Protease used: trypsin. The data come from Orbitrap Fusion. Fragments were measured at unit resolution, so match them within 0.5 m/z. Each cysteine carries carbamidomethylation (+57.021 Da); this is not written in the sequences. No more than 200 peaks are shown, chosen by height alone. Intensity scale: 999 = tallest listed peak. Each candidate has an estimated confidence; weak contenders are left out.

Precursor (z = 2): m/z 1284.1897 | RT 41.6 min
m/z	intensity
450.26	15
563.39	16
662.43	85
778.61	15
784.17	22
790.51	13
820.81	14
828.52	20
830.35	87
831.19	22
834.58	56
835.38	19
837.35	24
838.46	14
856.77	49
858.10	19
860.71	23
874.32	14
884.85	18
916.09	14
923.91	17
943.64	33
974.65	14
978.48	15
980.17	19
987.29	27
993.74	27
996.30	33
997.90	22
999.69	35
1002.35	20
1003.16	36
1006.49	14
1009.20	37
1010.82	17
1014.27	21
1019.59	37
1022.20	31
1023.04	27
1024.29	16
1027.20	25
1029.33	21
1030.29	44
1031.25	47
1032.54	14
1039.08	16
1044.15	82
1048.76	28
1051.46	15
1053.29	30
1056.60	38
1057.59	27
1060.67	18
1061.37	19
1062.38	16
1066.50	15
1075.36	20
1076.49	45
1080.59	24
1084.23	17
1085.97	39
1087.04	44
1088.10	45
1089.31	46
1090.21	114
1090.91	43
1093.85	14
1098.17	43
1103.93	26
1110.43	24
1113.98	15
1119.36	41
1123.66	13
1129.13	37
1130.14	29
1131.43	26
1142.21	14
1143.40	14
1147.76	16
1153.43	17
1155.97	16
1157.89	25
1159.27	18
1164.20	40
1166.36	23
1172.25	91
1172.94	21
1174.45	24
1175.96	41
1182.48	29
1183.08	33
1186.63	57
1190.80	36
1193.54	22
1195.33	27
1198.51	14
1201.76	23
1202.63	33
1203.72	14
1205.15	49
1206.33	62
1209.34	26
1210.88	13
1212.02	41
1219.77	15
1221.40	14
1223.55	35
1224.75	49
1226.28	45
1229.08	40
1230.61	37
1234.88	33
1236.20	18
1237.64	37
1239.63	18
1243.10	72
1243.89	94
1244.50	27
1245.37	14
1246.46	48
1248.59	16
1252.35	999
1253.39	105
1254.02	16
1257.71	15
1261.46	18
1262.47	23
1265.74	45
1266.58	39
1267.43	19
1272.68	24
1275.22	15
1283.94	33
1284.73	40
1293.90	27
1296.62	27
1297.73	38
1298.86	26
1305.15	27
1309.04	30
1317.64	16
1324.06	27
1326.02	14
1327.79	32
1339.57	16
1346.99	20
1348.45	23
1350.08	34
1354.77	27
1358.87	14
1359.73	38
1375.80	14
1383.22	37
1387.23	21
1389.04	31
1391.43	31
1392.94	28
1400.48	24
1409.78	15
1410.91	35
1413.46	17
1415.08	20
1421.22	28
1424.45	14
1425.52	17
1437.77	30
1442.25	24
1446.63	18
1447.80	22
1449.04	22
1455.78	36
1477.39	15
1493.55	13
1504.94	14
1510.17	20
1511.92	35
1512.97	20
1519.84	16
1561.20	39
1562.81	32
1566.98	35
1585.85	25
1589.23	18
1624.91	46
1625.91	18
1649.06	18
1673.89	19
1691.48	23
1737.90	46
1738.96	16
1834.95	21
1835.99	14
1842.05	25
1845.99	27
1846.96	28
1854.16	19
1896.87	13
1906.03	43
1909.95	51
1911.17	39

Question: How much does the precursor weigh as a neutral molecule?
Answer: Multiplying (m/z − 1.00728) by 2 gives a neutral mass of 2566.365 Da.

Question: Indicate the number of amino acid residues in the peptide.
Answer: Residue count: 23.

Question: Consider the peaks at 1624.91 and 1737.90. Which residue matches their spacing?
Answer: The gap amounts to 112.99; the matching residue is leucine or isoleucine (L/I) at residue mass 113.08.

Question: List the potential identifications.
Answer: SVTELKGDIITNTM[+15.9949]TLGDIVFKR
Probability correct: 0.99

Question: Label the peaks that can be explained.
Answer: y5 (662.43), b8 (830.35), b8 M+1 (831.19), y7 (834.58), b10 (1056.60), b10 M+1 (1057.59), y11 (1296.62), b13-H2O (1354.77), y14 (1624.91), y14 M+1 (1625.91), y15 (1737.90), y15 M+1 (1738.96), y16-H2O (1834.95), y16-H2O M+1 (1835.99), b18 (1906.03), y17 (1909.95)

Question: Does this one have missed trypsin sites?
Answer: 2, on the C-terminal side of K6 and K22.

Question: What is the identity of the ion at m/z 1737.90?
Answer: Ion: y15. m/z: 1737.90. Corresponds to the last 15 residues (IITNTMTLGDIVFKR), charge 1+.

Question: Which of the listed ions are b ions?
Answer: b8, b10 and b18.